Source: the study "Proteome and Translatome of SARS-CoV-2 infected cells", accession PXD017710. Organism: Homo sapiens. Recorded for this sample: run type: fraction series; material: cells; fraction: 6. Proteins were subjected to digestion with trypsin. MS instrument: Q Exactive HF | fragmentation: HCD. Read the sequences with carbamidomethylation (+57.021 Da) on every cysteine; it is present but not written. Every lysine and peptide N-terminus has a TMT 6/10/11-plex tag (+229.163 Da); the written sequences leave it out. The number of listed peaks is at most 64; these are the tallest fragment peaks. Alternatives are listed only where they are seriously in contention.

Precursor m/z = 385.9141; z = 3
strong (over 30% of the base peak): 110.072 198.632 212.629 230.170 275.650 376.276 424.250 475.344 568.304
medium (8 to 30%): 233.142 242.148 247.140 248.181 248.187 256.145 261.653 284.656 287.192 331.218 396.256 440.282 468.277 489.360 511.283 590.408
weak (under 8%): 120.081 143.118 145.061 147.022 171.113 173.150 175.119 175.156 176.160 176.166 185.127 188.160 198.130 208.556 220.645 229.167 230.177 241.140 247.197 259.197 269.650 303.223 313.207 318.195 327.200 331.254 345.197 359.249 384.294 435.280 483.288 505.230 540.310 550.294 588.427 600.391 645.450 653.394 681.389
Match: GHSGLVK
P(correct): 0.99
Mods: only the fixed ones
Chemical formula: C46[13C]8H92N12[15N]2O13
Precursor error: +2.4 ppm
Matched intensity: 64%
Bonds covered: 6 of 6
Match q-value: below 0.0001
Source protein: Protein HIRA (HIRA, P54198)
Protein positions: 172-178
Organism: Homo sapiens
Observed mass: 1154.720 Da
Residues whose order the peaks leave open: none
Fragment ions: {"immonium H": 110.072, "internal GL-CO": 143.118, "internal SG": 145.061, "internal GL": 171.113, "b2 2+": 212.629, "intact tag": 230.170, "b3-H2O 2+": 247.140, "b3 2+": 256.145, "a1": 259.197, "b4-H2O 2+": 275.650, "b4 2+": 284.656, "b1": 287.192, "y1-NH3": 359.249, "y1": 376.276, "a2": 396.256, "b2": 424.250, "y2": 475.344, "a3": 483.288, "b3": 511.283, "a4": 540.310, "b4-H2O": 550.294, "b4": 568.304, "y3": 588.427, "y4": 645.450, "a5": 653.394, "b5": 681.389}